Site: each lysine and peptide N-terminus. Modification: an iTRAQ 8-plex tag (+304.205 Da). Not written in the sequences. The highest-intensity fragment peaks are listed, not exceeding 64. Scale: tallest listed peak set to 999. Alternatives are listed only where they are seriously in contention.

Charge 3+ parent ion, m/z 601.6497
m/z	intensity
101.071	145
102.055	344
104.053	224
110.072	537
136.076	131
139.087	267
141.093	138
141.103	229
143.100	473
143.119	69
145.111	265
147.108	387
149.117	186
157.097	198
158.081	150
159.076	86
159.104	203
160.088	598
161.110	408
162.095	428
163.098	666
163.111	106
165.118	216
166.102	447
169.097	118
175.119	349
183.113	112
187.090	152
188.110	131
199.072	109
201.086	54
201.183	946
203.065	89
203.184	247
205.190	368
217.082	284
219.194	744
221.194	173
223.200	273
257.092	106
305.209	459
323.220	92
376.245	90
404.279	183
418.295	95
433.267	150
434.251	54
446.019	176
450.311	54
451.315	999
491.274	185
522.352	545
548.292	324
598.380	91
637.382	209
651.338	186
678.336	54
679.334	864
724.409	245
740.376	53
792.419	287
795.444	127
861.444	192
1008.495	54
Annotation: y1+ (451.315); b4+ (679.334); y2+ (522.352); tag ion (305.209); immonium E (102.055); b3+ (548.292); b5+ (792.419); y4+ (724.409); immonium M (104.053); y3+ (637.382); b6-H2O+ (861.444); a4+ (651.338); b2+ (491.274); y5+ (795.444); b1+ (376.245); b7+ (1008.495)
Candidates, best first: {"ADGMISEASDAK": 0.99}
Modified residues: only the fixed ones; Precursor error: -3.8 ppm; Bond coverage: 10 of 11; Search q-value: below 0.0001; Observed mass: 1801.927 Da

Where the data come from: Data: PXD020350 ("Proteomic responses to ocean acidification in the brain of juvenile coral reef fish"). Sample species: Acanthochromis polyacanthus. Conditions of this sample: material: whole brain; time: juvenile, 5 weeks old; extract: protein, tryptic peptides, SCX fractionated; mixed channels: control and elevated CO2 (short-term, long-term, inter-generational) for sensitive and tolerant parental phenotypes. The digesting enzyme was trypsin. Which instrument? Q Exactive HF.